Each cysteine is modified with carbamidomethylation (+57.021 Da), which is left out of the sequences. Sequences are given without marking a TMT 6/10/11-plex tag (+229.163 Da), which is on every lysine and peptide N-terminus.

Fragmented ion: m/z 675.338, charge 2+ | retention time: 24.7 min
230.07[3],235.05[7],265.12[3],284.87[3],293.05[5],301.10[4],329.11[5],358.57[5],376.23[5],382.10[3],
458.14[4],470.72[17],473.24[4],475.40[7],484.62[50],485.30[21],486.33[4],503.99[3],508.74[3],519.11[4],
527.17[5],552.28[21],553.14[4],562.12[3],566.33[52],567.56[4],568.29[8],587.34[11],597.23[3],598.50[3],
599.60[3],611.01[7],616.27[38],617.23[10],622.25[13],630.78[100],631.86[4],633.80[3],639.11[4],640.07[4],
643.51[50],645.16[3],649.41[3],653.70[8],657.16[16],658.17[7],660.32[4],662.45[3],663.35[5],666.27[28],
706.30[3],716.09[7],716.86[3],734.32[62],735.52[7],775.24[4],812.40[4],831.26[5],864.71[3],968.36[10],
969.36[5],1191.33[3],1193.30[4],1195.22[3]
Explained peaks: 382.10 [y3] | 458.14 [a2] | 484.62 [b6++] | 519.11 [y4] | 566.33 [b7++] | 587.34 [b3] | 616.27 [y5] | 617.23 [y5 M+1] | 622.25 [b8-NH3++ or b8-H2O++] | 630.78 [b8++] | 666.27 [parent-H2O++] | 734.32 [b4] | 831.26 [b5] | 968.36 [b6] | 969.36 [b6 M+1]
Candidate peptides:
#1 QQTFPHYEA (prob. 99%)
PTMs: only the fixed ones; Chemical formula: C59[13C]4H89N14[15N]O18; Calculated mass: 1348.6615 Da; Explained intensity: 56%; Observed mass: 1348.661 Da; Cleavage: one end was not made by the enzyme

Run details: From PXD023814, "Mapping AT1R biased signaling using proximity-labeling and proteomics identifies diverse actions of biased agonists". The material is from Homo sapiens. Proteolysis: trypsin. Fragmentation method: CID. Fragment masses are of low resolution, good to about 0.5 m/z.